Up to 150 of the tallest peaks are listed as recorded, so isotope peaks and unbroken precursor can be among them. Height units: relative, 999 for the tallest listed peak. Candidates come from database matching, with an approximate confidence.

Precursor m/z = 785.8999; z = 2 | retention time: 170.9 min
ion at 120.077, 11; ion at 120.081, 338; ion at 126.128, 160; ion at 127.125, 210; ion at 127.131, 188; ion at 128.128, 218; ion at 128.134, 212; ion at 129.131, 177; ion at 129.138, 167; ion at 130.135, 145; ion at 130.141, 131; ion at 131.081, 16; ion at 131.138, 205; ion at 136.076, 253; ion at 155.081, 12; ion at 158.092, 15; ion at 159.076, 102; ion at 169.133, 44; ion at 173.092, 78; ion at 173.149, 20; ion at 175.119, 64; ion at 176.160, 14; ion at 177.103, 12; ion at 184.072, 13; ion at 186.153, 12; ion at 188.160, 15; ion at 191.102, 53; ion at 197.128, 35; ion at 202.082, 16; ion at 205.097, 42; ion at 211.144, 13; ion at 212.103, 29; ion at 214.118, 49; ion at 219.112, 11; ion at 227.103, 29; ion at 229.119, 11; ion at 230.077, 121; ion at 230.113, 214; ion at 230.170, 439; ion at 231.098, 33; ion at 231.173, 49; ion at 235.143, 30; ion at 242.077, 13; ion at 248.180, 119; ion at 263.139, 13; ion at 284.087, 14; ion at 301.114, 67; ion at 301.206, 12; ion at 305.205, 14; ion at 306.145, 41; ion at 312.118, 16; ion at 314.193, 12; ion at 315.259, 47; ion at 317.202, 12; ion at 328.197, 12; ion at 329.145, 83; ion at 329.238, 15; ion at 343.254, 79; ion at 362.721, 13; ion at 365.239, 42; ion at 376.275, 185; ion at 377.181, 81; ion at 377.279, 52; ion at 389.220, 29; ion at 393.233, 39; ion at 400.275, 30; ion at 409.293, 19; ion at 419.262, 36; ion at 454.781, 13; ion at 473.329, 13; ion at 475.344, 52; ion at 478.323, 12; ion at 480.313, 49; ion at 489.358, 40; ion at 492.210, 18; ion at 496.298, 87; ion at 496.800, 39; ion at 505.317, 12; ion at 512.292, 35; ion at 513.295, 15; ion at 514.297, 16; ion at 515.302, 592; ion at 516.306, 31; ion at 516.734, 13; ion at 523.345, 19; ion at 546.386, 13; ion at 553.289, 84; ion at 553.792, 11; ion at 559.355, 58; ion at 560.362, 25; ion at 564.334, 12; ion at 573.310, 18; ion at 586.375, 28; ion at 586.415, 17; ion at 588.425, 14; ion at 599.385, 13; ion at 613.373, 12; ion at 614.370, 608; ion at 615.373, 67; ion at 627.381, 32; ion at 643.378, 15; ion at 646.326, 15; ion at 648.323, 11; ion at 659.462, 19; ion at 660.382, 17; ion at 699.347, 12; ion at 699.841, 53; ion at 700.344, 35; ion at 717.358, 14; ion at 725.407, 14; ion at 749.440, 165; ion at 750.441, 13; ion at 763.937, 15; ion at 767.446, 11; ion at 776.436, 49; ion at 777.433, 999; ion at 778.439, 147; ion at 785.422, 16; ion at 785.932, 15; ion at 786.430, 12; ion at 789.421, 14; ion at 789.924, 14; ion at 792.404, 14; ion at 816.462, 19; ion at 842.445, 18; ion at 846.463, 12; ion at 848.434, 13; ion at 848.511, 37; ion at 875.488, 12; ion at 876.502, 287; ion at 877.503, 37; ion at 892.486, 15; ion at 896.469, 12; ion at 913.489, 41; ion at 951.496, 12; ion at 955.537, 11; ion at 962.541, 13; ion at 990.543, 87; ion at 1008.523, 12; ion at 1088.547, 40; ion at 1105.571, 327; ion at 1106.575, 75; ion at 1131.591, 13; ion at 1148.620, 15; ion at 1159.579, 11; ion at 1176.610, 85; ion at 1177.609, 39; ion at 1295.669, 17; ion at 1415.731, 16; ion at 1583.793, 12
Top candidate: [+229.1629]-LGDVYVNDAFGTA (high, 99%)
Calculated mass: 1569.7878 Da; Intensity explained: 77%; Termini: one end was not made by the enzyme; Stretches of unproven order: F10-G11, T12-A13
Marked peaks:
| m/z | ion |
|---|---|
| 120.081 | immonium F |
| 126.128 | reporter ion |
| 127.125 | reporter ion |
| 127.131 | reporter ion |
| 128.128 | reporter ion |
| 128.134 | reporter ion |
| 129.131 | reporter ion |
| 129.138 | reporter ion |
| 130.135 | reporter ion |
| 130.141 | reporter ion |
| 131.081 | internal GT-CO |
| 131.138 | reporter ion |
| 136.076 | immonium Y |
| 159.076 | internal GT |
| 173.092 | y2-H2O |
| 177.103 | internal FG-CO |
| 191.102 | y2 |
| 202.082 | internal ND-CO |
| 205.097 | internal FG |
| 214.118 | internal VN |
| 219.112 | internal AF |
| 230.077 | internal ND |
| 230.113 | y3-H2O |
| 230.170 | cleaved tag |
| 231.173 | cleaved tag isotope |
| 235.143 | internal VY-CO |
| 263.139 | internal VY |
| 301.114 | internal NDA |
| 306.145 | internal FGT |
| 315.259 | a1 |
| 329.145 | internal VND |
| 343.254 | b1 |
| 377.181 | y4-H2O |
| 400.275 | b2 |
| 492.210 | internal YVND |
| 515.302 | b3 |
| 516.306 | b3 isotope |
| 586.375 | a4 |
| 614.370 | b4 |
| 615.373 | b4 isotope |
| 749.440 | a5 |
| 750.441 | a5 isotope |
| 777.433 | b5 |
| 778.439 | b5 isotope |
| 848.511 | a6 |
| 876.502 | b6 |
| 877.503 | b6 isotope |
| 990.543 | b7 |
| 1088.547 | b8-NH3 |
| 1105.571 | b8 |
| 1106.575 | b8 isotope |
| 1148.620 | a9 |
| 1159.579 | b9-NH3 |
| 1176.610 | b9 |
| 1177.609 | b9 isotope |

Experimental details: Organism(s): Homo sapiens. Sample details: material: lung tissue; clinical group: never-smoker lung adenocarcinoma without EGFR or ALK alteration; extract: tryptic peptides, high-pH reversed-phase fraction, global proteome; fraction: 12. Digest: trypsin. The measurements used Q Exactive as the mass spectrometer and HCD for fragmentation.